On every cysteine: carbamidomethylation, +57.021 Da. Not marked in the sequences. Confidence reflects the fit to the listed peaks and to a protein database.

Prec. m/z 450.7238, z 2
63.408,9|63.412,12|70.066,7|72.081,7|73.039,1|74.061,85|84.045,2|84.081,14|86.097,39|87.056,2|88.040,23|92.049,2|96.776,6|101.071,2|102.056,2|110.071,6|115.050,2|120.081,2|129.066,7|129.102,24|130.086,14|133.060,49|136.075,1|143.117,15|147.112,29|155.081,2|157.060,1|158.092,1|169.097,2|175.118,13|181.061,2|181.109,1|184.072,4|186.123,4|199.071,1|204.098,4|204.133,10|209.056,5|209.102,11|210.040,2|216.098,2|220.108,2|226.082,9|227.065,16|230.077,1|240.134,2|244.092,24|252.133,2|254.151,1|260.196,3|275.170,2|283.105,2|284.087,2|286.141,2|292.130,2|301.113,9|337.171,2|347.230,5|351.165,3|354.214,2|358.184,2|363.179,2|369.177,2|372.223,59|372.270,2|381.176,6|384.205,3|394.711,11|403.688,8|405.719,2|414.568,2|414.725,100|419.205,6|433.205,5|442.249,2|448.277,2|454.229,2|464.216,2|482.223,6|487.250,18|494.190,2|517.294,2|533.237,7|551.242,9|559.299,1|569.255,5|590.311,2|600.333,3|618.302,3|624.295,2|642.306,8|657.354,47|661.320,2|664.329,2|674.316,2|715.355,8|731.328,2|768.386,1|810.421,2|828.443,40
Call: DQGIDPAGK (firm)
Modifications: none
Calculated mass: 899.4349 Da
Error: -2.0 ppm
Backbone bonds with an ion: 7 of 8
Observed mass: 899.433 Da
Order not fixed by the main ion series: D1-Q2
Peak annotations:
* 70.066 = immonium P
* 84.045 = immonium Q-NH3
* 84.081 = immonium K-NH3
* 86.097 = immonium L/I
* 88.040 = a1
* 101.071 = immonium Q
* 129.102 = y1-H2O
* 130.086 = y1-NH3
* 147.112 = y1
* 186.123 = y2-H2O
* 204.133 = y2
* 216.098 = a2
* 226.082 = b2-H2O
* 227.065 = b2-NH3
* 244.092 = b2
* 275.170 = y3
* 283.105 = b3-H2O
* 284.087 = b3-NH3
* 286.141 = internal-GID
* 301.113 = b3
* 354.214 = y4-H2O
* 372.223 = y4
* 384.205 = y8-H2O²⁺
* 487.250 = y5
* 600.333 = y6
* 657.354 = y7
* 768.386 = y8-NH3

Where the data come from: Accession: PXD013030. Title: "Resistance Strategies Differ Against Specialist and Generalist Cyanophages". Conditions of this sample: organism: Synechococcus; treatment: cyanophage infection. Digestion enzyme: trypsin. Recorded with HCD fragmentation (instrument: Q Exactive).